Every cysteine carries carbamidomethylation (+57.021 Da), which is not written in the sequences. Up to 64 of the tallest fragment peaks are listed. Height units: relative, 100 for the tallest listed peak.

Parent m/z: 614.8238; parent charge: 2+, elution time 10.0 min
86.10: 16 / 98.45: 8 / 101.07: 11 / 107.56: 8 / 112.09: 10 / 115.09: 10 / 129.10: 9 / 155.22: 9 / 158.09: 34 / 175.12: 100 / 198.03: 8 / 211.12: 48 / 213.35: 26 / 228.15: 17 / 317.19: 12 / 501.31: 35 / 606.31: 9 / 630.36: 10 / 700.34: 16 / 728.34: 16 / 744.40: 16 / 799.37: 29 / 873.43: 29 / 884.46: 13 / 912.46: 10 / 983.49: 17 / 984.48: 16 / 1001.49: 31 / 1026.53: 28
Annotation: 175.12 y1, 211.12 b2-NH3, 501.31 y5, 158.09 y1-NH3, 1001.49 y9, 873.43 y8, 799.37 b7, 228.15 b2, 983.49 b9, 700.34 a6, 86.10 imm(L/I), 744.40 y7, 984.48 y9-NH3, 728.34 b6, 884.46 a8, 317.19 y3, 101.07 imm(Q), 112.09 imm(R-NH3), 912.46 b8, 630.36 y6, 606.31 precursor-NH3(2+)
Call: ARQENEALAAR
Estimated confidence: 99%
Runners-up: none found
Modifications: none
Molecular formula: C49H85N19O18
Share of listed intensity explained: 82%
Bond coverage: 9 of 10
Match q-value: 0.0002
Protein: BMFP domain-containing protein YqiC (SAMN04488557_0779, A0A1I7MYV8)
Location: 63-73
Precursor neutral mass: 1227.633 Da
Order not fixed by the main ion series: A1-R2

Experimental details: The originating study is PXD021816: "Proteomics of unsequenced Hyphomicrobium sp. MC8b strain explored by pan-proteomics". The sample originates from Hyphomicrobium sp. MC8b. Recorded for this sample: strain: MC8b; material: cells; medium: mineral minimal medium; time: exponential phase; genome: PRJEB40967. Enzyme used for proteolysis: trypsin. The measurements were made on Q Exactive HF.